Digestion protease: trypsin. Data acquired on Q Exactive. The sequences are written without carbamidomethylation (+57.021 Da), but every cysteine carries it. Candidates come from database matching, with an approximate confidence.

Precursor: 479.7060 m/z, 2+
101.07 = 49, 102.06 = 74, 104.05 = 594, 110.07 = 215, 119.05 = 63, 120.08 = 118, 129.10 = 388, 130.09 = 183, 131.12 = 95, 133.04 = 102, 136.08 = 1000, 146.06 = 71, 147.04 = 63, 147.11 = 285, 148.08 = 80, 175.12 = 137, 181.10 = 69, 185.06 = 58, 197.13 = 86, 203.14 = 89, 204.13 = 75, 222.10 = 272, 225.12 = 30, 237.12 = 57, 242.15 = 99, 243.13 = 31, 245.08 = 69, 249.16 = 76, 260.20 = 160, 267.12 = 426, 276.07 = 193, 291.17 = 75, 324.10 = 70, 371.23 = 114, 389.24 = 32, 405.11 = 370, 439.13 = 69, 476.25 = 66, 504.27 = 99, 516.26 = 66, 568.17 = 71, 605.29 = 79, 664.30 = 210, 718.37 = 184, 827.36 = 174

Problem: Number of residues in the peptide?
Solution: Residue count: 7.

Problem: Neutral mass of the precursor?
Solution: The neutral mass is 957.397 Da, from (m/z − 1.00728) × 2.

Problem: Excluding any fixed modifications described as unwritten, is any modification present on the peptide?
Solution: No modifications to list.

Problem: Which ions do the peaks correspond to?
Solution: 147.11 y1 +K | 260.20 y2 +L | 389.24 y3 +E | 504.27 y4 +D | 664.30 y5 +C | 827.36 y6 +Y | 129.10 y1-H2O | 130.09 y1-NH3 | 371.23 y3-H2O | 267.12 a2 | 225.12 int(EL-H2O) | 243.13 int(EL) | 245.08 int(DE) | 276.07 int(CD) | 324.10 int(YC) | 405.11 int(CDE) | 439.13 int(YCD) | 568.17 int(YCDE) | 102.06 imm(E) | 104.05 imm(M) | 133.04 imm(C(cam)) | 136.08 imm(Y)

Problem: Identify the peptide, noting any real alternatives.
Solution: MYCDELK, 99%

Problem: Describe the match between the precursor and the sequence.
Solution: Calculated m/z 479.7041 implies an error of +4.0 ppm.